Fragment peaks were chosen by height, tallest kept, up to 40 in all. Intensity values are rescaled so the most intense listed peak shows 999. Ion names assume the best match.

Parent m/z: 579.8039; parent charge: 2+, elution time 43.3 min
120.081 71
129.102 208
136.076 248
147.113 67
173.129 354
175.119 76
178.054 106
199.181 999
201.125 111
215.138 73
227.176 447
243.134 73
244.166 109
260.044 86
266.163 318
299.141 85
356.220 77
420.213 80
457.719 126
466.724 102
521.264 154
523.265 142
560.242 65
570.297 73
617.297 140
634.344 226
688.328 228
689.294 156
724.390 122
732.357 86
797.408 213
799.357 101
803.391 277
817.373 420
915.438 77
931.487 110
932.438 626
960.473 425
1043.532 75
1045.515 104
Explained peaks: y2 244.166, y6 732.357, y7 803.391, y8 932.438, y8++ 466.724, y9 1045.515, y9++ 523.265, b2 227.176, b3 356.220, b8 915.438, b9 1043.532, y8-H2O++ 457.719, a2 199.181, int. LE-CO 215.138, int. LE 243.134, int. HK 266.163, imm F 120.081
Suggested sequence: LLEACTFHKP
Chance of being right: 0.99
Molecular formula: C53H83N13O14S; Calculated monoisotopic mass: 1157.5903 Da; Share of listed intensity explained: 50%; Bond coverage: 6 of 9

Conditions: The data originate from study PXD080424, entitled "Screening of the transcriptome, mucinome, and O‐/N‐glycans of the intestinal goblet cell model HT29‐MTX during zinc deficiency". Species of origin: Homo sapiens. Peptides were generated by digestion with trypsin. Spectra from Orbitrap Eclipse, fragmentation method HCD.